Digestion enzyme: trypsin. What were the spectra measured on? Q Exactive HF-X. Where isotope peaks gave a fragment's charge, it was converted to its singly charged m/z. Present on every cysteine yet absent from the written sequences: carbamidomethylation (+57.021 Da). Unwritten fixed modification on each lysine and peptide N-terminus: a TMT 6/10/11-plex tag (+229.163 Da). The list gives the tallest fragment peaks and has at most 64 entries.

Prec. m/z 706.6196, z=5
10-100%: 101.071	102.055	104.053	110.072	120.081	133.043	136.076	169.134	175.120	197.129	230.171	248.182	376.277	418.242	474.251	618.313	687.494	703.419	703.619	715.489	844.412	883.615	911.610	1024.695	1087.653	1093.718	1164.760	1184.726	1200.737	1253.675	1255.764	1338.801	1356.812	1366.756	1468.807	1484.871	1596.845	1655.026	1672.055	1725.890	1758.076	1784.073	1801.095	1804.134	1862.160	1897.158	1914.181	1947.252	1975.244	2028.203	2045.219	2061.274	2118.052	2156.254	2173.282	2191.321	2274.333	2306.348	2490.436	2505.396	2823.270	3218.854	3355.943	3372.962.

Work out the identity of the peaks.
- 175.120: y(1) +R
- 1672.055: y(10)
- 1801.095: y(11) +E
- 1914.181: y(12) +L
- 2045.219: y(13) +M
- 2173.282: y(14) +Q
- 2274.333: y(15) +T
- 2505.396: y(17) +CA
- 715.489: b(3) +AGK
- 911.610: b(5) +PV
- 1024.695: b(6) +I
- 1184.726: b(7) +C
- 1255.764: b(8) +A
- 1356.812: b(9) +T
- 1484.871: b(10) +Q
- 1655.026: y(10)-NH3
- 1784.073: y(11)-NH3
- 1897.158: y(12)-NH3
- 2028.203: y(13)-NH3
- 2156.254: y(14)-NH3
- 1338.801: b(9)-H2O
- 687.494: a(3)
- 883.615: a(5)
- 169.134: internal-PV-CO
- 197.129: internal-PV
- 101.071: Imm-Q
- 102.055: Imm-E
- 104.053: Imm-M
- 133.043: Imm-C(cam)
- 230.171: cleaved tag

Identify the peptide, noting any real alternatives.
AGKPVICATQMLESMIKKPRPTR (confidence 99%)

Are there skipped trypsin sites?
The count is 1, after K17.

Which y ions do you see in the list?
y1, y10, y11, y12, y13, y14, y15 and y17.

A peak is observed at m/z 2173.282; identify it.
Assignment for m/z 2173.282: y(14), i.e. the last 14 residues (QMLESMIKKPRPTR), charge 1+.